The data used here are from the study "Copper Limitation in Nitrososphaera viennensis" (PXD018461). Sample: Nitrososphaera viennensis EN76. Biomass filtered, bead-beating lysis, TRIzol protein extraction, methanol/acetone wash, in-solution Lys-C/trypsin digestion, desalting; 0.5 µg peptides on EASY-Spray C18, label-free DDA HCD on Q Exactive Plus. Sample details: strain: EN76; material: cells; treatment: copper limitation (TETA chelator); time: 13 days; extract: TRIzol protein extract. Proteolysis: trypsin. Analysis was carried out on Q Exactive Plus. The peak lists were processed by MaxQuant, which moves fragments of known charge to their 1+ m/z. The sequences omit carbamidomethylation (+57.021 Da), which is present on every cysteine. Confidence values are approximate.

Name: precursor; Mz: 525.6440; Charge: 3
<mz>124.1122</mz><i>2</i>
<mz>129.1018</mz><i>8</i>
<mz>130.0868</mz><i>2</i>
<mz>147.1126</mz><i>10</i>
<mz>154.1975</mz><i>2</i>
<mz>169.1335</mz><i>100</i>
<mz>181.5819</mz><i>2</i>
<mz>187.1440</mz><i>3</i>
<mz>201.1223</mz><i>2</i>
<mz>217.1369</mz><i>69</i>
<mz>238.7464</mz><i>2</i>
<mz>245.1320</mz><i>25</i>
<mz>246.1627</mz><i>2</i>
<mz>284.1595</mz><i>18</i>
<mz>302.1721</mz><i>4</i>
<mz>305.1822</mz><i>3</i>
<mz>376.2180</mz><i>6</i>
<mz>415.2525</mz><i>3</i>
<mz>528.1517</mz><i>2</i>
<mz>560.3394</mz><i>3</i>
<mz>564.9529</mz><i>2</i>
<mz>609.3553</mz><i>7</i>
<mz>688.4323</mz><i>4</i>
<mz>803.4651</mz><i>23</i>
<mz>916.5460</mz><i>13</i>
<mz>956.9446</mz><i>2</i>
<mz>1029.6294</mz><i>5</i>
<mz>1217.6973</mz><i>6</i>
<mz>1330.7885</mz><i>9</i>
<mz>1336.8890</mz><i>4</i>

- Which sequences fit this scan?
  LMLSTLIDKAIASAK
Assignment confidence: near certain, 99%

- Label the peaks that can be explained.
  y1	147.11
y3	305.18
y4	376.22
y6	560.34
y7	688.43
y8	803.47
y9	916.55
y10	1029.63
y12	1217.70
y12^2	609.36
y13	1330.79
b2	245.13
y1-18	129.10
y1-17	130.09
y2-17	201.12
a2	217.14
int LST-18	284.16
int LST	302.17
int LSTL	415.25

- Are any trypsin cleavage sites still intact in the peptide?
  It contains 1, located after K9.

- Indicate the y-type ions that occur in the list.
  y1, y3, y4, y6, y7, y8, y9, y10, y12 and y13.

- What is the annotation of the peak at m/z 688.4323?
  The m/z 688.4323 peak is y7, meaning the last 7 residues (KAIASAK), charge 1+.

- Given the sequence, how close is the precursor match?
  Compared with the calculated m/z (525.6444), the error amounts to -0.7 ppm.